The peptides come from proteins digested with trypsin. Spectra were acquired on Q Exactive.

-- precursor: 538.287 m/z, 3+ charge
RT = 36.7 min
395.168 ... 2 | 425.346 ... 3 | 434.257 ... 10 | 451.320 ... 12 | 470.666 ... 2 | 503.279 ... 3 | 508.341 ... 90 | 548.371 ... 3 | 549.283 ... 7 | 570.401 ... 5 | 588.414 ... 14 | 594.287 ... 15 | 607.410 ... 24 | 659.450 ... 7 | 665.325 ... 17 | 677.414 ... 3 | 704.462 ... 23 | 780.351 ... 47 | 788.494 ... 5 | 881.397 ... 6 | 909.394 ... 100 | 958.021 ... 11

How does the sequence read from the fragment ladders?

For the precursor at m/z 538.287 in charge state 3+, the neutral mass is 1611.839 Da.

From the C-terminus, the y series, with water plus one proton (19.018) as its origin:
y1 451.320: +432.302 = K(+304.21)
y2 508.341: +57.021 = G
y3 607.410: +99.069 = V
y4 704.462: +97.052 = P
What is left from the last y ion to MH+: 908.38 = a gap (residues unknown)

Here is the b series, read from the N-terminus and starting from a proton (1.007):
b1 434.257: +433.250 = E with the terminal +304.21
b2 594.287: +160.030 = C(+57.02)
b3 665.325: +71.038 = A
b4 780.351: +115.026 = D
b5 909.394: +129.043 = E

Match = [+304.2071]-EC[+57.0215]ADEPVGK[+304.2071], mass (calc.) = 1611.842 Da.

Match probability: 0.99
Identified fragments: 434.257 (b1); 451.320 (y1); 508.341 (y2); 594.287 (b2); 607.410 (y3); 665.325 (b3); 704.462 (y4); 780.351 (b4); 881.397 (a5); 909.394 (b5)